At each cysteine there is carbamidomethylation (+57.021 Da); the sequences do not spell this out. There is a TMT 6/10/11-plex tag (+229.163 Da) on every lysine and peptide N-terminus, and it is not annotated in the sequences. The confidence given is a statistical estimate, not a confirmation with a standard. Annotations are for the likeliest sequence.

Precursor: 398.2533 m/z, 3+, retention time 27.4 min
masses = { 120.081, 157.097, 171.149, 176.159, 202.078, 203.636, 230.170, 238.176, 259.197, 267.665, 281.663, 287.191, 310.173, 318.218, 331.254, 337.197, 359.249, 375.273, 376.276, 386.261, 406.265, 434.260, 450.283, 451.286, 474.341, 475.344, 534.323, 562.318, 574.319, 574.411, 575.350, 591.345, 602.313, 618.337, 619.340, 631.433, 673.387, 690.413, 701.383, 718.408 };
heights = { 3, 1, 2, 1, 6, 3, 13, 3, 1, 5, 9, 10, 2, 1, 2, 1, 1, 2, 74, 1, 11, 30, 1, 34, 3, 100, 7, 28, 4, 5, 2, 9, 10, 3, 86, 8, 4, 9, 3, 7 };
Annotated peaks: 376.276 [y1 +K]; 475.344 [y2 +V]; 238.176 [y2(2+)]; 574.411 [y3 +V]; 631.433 [y4 +G]; 287.191 [b1 +G]; 434.260 [b2 +F]; 562.318 [b3 +Q]; 619.340 [b4 +G]; 718.408 [b5 +V]; 359.249 [y1-17]; 602.313 [b4-17]; 701.383 [b5-17]; 259.197 [a1]; 406.265 [a2]; 534.323 [a3]; 591.345 [a4]; 690.413 [a5]; 157.097 [internal-GV]; 120.081 [Imm-F]; 230.170 [whole tag]
Peptide call: GFQGVVK
ID confidence: 99%
PTMs: only the fixed ones; Formula: C50[13C]8H95N11[15N]2O13; Intensity explained: 83%; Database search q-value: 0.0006; Measured neutral mass: 1191.738 Da

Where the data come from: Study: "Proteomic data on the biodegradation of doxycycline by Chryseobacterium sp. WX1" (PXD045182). The sample was obtained from Chryseobacterium sp. P567. The sample: strain: WX1; material: cells; time: 24 h; medium: doxycycline degradation medium. The protease here was trypsin. Fragment spectra were generated by HCD and measured on Orbitrap Exploris 480.